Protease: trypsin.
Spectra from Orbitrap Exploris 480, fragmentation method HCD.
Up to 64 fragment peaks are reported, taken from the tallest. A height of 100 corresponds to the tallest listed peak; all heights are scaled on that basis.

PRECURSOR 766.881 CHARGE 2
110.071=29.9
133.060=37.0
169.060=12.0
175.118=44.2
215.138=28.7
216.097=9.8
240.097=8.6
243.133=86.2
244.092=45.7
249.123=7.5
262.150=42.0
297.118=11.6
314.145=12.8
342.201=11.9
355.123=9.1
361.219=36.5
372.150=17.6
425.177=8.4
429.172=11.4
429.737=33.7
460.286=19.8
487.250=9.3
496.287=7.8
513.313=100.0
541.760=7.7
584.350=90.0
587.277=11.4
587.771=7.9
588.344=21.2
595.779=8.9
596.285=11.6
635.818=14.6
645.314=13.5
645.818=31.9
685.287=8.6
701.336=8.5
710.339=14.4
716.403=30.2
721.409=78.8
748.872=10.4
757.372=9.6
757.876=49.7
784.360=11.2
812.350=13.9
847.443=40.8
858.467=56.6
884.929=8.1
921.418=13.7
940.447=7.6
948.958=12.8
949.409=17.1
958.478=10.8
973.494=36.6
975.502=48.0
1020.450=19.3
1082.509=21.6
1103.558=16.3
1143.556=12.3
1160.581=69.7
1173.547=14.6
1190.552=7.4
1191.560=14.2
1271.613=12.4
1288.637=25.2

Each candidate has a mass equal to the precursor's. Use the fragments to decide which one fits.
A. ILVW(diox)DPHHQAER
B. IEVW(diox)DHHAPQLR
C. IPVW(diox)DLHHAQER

IEVW(diox)DHHAPQLR, option B. Number of matched b and y ions: 2 for A, 17 for B and 2 for C.

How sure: 0.90
Peaks accounted for: 513.313: y(4); 584.350: y(5); 243.133: b(2); 721.409: y(6); 858.467: y(7); 757.876: parent-H2O++; 175.118: y(1); 973.494: y(8); 429.737: y(7)++; 645.818: y(10)++; 110.071: imm(H); 215.138: a(2); 1020.450: b(8); 949.409: b(7); 1173.547: y(9)-H2O; 710.339: y(11)++; 1191.560: y(9); 812.350: b(6); 921.418: a(7); 342.201: b(3); 596.285: y(9)++; 587.277: y(9)-H2O++; 784.360: a(6); 487.250: y(8)++; 701.336: y(11)-H2O++; 587.771: y(9)-NH3++; 496.287: y(4)-NH3